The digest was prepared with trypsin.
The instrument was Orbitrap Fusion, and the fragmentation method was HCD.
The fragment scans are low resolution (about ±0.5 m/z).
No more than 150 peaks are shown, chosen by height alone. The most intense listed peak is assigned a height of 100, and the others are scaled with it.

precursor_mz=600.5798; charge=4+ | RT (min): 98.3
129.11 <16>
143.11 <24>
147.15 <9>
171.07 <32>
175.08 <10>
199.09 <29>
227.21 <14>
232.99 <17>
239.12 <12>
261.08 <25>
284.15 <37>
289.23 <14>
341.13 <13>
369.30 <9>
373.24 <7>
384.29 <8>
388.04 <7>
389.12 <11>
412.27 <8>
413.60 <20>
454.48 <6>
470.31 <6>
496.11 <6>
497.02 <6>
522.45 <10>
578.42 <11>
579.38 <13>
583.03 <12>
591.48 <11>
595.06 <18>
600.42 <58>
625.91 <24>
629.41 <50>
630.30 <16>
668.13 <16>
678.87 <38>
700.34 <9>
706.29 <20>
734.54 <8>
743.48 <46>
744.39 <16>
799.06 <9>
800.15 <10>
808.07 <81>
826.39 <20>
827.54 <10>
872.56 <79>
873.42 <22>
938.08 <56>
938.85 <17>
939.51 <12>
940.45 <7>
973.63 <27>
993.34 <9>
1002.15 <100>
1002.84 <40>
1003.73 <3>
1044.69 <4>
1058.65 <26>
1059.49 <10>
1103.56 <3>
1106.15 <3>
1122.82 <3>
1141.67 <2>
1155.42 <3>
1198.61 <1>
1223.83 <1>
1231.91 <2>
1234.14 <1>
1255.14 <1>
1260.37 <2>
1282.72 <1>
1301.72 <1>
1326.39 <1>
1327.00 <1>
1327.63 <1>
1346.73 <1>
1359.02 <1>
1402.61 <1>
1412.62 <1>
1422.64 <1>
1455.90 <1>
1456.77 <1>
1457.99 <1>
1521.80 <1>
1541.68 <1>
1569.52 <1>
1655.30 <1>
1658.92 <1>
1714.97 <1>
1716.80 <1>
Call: IGIIGAMEEEVTLLRDKIENR
Estimated probability: 0.99
Molecular formula: C103H179N29O34S
Monoisotopic mass: 2398.2890 Da
Explained intensity: 57%
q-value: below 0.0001
Neutral mass: 2398.290 Da
Stretches of unproven order: I1-G2, E10-V11, T12-R15, D16-E19
Interpreted peaks: a2 = 143.11 | b2 = 171.07 | y1 = 175.08 | b4++ = 199.09 | b3 = 284.15 | y2 = 289.23 | a4 = 369.30 | y6++ = 388.04 | b5 = 454.48 | y12+++ = 496.11 | b10++ or y8++ = 522.45 | y15+++ = 625.91 | y10++ = 629.41 | y11++ or b13++ = 678.87 | y18+++ = 706.29 | y12-H2O++ = 734.54 | y12++ = 743.48 | y13-H2O++ = 799.06 | y13++ = 808.07 | y14++ = 872.56 | y15++ = 938.08 | y16++ = 973.63 | y17++ = 1002.15 | y18++ = 1058.65 | y19-H2O++ = 1106.15